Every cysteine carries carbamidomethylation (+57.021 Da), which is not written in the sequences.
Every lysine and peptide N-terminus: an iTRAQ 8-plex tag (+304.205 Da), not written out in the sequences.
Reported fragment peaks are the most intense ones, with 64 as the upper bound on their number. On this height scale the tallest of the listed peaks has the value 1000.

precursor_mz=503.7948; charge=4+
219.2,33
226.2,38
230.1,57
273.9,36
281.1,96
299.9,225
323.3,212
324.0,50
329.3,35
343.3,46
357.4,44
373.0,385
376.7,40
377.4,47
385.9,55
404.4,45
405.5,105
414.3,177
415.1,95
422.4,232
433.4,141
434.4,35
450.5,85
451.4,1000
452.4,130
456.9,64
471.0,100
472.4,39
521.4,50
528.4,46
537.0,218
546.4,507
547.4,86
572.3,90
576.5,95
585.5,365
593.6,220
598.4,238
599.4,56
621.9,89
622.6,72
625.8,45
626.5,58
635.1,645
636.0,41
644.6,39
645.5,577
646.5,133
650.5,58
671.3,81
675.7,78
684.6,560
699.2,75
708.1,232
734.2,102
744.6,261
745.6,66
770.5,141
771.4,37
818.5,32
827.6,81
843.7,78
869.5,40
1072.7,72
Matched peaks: 451.4 y1, 226.2 y1²⁺, 598.4 y2, 299.9 y2²⁺, 357.4 y3²⁺, 770.5 y4, 385.9 y4²⁺, 827.6 y5, 414.3 y5²⁺, 585.5 y8²⁺, 635.1 y9²⁺, 684.6 y10²⁺, 734.2 y11²⁺, 433.4 b2, 546.4 b3, 645.5 b4, 323.3 b4²⁺, 744.6 b5, 373.0 b5²⁺, 843.7 b6, 422.4 b6²⁺, 1072.7 b8, 537.0 b8²⁺, 593.6 b9²⁺, 621.9 b10²⁺, 650.5 b11²⁺, 708.1 b12²⁺, 576.5 y8-H2O²⁺, 452.4 y1 M+1, 547.4 b3 M+1, 599.4 y2 M+1, 646.5 b4 M+1, 745.6 b5 M+1, 771.4 y4 M+1
Putative peptide: GALVVVNDLGGDFK
Posterior probability: 0.99
PTMs: only the fixed ones; Elemental formula: C77[13C]14H150N22[15N]2O26; Precursor error: -3.1 ppm; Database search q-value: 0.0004; Residues whose order the peaks leave open: G1-A2, N7-D8

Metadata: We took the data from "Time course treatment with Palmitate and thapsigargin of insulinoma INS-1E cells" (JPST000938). The biological material was derived from Rattus rattus. Recorded for this sample: material: INS-1E insulinoma cells; strain: INS-1E. Proteins were proteolysed with trypsin. MS2 spectra: CID, acquired on LTQ Orbitrap Velos. MS2 resolution: low (0.5 m/z tolerance).